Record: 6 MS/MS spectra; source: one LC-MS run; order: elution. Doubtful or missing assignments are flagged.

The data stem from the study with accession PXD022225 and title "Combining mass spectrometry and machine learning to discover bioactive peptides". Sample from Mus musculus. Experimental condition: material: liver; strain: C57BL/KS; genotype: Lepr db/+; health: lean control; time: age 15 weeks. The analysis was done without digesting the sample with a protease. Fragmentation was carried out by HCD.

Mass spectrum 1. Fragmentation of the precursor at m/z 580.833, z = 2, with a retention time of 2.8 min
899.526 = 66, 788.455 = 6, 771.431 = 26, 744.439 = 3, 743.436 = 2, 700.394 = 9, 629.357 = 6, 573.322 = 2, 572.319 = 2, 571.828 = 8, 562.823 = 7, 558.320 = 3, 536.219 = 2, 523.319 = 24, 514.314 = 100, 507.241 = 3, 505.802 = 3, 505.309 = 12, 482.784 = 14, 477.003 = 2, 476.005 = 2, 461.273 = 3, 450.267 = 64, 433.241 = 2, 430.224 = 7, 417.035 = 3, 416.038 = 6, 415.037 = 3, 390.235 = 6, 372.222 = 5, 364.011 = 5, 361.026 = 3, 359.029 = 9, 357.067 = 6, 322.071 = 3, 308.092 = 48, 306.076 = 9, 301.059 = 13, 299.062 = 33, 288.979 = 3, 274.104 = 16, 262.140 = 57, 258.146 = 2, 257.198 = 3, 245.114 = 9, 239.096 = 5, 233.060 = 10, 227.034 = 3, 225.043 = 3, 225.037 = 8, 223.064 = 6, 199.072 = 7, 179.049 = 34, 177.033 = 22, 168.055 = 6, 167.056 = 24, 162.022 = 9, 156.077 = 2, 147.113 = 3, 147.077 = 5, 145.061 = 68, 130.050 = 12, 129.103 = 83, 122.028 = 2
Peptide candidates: {"AAMRKAAAKKD": "98%"}
Explained intensity: 42% | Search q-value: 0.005
Ions assigned: 262.140 is y2+, 390.235 is y3+, 461.273 is y4+, 430.224 is b4+, 558.320 is b5+, 629.357 is b6+, 700.394 is b7+, 771.431 is b8+, 899.526 is b9+, 450.267 is b9++, 514.314 is b10++, 245.114 is y2-NH3+, 372.222 is y3-H2O+, 258.146 is y5-NH3++, 505.309 is b10-H2O++, 505.802 is b10-NH3++, 743.436 is a8+, 571.828 is precursor-H2O++, 572.319 is precursor-NH3++, 257.198 is int KK

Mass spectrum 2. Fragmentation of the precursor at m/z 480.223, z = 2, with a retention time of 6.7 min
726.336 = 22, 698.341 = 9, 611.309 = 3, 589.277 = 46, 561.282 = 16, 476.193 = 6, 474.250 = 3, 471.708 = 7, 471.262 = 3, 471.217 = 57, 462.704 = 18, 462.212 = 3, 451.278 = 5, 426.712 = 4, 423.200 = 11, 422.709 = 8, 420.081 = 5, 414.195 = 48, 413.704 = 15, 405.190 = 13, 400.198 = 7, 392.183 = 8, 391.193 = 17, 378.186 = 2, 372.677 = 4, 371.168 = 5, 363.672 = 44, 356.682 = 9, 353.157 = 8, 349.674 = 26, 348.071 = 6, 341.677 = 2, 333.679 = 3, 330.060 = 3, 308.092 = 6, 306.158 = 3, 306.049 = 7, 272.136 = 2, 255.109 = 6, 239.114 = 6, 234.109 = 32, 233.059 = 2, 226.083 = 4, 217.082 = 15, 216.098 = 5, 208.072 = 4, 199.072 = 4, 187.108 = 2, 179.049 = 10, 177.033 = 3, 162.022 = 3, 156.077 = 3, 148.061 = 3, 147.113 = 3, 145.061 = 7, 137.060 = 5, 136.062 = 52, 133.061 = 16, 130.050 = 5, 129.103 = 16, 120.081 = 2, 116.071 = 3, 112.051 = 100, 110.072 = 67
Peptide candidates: {"DRTCIHTN": "95%"}
Explained intensity: 54% | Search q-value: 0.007
Ions assigned: 133.061 is y1+, 234.109 is y2+, 371.168 is y3+, 422.709 is y7++, 272.136 is b2+, 476.193 is b4+, 589.277 is b5+, 726.336 is b6+, 363.672 is b6++, 414.195 is b7++, 216.098 is y2-H2O+, 217.082 is y2-NH3+, 353.157 is y3-H2O+, 413.704 is y7-H2O++, 255.109 is b2-NH3+, 405.190 is b7-H2O++, 561.282 is a5+, 698.341 is a6+, 471.217 is precursor-H2O++, 471.708 is precursor-NH3++, 239.114 is int HT, 474.250 is int RTCI, 110.072 is immonium H

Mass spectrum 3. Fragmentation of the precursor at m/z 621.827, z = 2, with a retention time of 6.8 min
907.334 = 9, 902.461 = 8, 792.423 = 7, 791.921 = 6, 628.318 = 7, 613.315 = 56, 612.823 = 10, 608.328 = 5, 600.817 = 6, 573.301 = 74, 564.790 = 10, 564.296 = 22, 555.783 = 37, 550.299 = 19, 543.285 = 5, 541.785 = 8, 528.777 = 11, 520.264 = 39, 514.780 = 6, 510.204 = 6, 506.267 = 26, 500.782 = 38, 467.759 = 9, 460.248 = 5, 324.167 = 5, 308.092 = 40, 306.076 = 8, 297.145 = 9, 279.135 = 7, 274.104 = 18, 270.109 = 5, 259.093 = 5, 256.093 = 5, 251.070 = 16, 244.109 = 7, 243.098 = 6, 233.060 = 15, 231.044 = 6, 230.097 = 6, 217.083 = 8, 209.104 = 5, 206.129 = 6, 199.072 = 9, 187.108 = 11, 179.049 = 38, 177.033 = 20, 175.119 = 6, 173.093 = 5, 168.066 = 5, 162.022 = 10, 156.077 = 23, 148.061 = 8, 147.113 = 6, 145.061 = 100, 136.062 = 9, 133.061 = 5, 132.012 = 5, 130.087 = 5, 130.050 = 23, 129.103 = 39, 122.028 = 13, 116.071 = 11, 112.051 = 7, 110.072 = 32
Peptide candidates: {"(ac)-AEVHRRQHAP": "75%"}
Ions assigned: 116.071 is y1+, 187.108 is y2+, 324.167 is y3+, 608.328 is y5+, 500.782 is y8++, 243.098 is b2+, 460.248 is b7++, 528.777 is b8++, 564.296 is b9++, 902.461 is b7-NH3+, 520.264 is b8-NH3++, 555.783 is b9-NH3++, 612.823 is precursor-H2O++, 613.315 is precursor-NH3++, 110.072 is immonium H

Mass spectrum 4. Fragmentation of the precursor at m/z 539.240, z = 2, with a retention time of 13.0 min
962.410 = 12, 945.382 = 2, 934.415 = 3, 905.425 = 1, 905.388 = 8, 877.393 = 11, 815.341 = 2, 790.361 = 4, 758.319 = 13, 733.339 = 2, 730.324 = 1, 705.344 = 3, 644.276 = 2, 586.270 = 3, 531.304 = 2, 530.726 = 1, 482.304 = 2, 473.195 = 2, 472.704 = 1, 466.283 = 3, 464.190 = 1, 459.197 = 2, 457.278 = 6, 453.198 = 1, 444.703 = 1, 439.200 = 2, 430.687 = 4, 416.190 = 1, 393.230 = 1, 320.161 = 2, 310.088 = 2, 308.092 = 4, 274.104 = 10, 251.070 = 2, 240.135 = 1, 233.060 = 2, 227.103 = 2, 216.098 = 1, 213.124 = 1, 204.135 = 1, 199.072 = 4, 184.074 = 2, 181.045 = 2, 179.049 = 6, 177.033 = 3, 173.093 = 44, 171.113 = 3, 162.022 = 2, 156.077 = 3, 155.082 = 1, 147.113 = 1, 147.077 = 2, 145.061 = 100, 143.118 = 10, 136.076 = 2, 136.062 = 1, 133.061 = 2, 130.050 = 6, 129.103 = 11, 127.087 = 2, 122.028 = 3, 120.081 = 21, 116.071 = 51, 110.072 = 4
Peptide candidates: {"GDSRGGGGNFGP": "95%"}
Explained intensity: 67% | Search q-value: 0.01
Ions assigned: 116.071 is y1+, 173.093 is y2+, 320.161 is y3+, 905.425 is y10+, 416.190 is b4+, 644.276 is b8+, 758.319 is b9+, 905.388 is b10+, 453.198 is b10++, 962.410 is b11+, 155.082 is y2-H2O+, 444.703 is y10-NH3++, 945.382 is b11-NH3+, 472.704 is b11-H2O++, 473.195 is b11-NH3++, 145.061 is a2+, 730.324 is a9+, 877.393 is a10+, 934.415 is a11+, 530.726 is precursor-NH3++, 120.081 is immonium F

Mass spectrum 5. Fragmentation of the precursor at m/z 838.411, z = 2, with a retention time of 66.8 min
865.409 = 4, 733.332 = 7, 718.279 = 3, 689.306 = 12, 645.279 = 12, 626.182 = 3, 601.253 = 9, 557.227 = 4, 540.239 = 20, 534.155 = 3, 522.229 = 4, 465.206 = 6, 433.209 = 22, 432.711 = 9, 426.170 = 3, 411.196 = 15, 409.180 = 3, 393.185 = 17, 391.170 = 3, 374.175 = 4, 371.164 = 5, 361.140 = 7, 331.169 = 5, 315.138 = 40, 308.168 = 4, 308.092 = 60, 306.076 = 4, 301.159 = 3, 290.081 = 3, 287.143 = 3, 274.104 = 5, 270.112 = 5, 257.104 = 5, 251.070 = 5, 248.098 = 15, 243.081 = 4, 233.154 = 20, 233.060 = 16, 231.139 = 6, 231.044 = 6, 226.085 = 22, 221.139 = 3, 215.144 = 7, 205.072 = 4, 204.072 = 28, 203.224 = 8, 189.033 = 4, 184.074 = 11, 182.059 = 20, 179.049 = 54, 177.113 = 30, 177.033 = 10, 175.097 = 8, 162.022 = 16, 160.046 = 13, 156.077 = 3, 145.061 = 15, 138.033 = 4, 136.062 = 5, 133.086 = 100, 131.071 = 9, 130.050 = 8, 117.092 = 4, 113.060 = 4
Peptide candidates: no confident match

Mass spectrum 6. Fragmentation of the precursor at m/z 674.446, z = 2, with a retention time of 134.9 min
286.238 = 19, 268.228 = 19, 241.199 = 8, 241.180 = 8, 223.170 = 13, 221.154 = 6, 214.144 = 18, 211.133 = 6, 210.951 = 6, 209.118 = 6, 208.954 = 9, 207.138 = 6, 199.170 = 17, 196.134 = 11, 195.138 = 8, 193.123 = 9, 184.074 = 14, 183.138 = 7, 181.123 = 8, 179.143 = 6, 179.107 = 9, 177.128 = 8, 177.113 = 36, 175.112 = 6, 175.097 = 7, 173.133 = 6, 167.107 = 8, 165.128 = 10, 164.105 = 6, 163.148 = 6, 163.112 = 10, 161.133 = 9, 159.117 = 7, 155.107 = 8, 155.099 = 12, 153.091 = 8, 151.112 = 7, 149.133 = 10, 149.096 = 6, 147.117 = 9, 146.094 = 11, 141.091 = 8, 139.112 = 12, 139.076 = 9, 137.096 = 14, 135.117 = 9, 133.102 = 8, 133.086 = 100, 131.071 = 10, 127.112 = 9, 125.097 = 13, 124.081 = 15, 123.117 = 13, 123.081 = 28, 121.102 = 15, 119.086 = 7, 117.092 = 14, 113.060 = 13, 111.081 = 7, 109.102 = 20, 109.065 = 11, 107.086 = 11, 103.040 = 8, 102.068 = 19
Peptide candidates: unknown